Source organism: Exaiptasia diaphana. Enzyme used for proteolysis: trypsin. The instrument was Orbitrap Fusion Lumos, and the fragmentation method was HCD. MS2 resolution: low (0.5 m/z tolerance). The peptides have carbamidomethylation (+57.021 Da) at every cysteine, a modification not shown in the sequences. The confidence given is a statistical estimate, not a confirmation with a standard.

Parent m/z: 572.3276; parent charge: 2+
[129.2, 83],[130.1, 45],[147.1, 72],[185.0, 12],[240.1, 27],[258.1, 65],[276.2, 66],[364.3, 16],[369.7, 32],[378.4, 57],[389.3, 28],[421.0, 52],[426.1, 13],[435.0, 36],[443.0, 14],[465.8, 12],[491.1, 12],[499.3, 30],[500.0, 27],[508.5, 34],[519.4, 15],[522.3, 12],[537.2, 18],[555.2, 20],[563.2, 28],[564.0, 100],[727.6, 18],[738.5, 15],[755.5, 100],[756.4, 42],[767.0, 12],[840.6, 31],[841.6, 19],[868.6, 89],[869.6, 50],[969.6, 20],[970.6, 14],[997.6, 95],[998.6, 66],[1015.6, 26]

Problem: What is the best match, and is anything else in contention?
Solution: KRINNEIEK (prob. 99%)

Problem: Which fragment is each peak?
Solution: 129.2: y1-H2O | 147.1: y1 | 276.2: y2 | 378.4: b6(2+) | 389.3: y3 | 435.0: b7(2+) | 499.3: b8(2+) or y8-H2O(2+) | 508.5: y8(2+) | 738.5: b6-NH3 | 755.5: b6 | 756.4: b6 isotope | 868.6: b7 | 869.6: b7 isotope | 969.6: a8 | 997.6: b8 | 998.6: b8 isotope | 1015.6: y8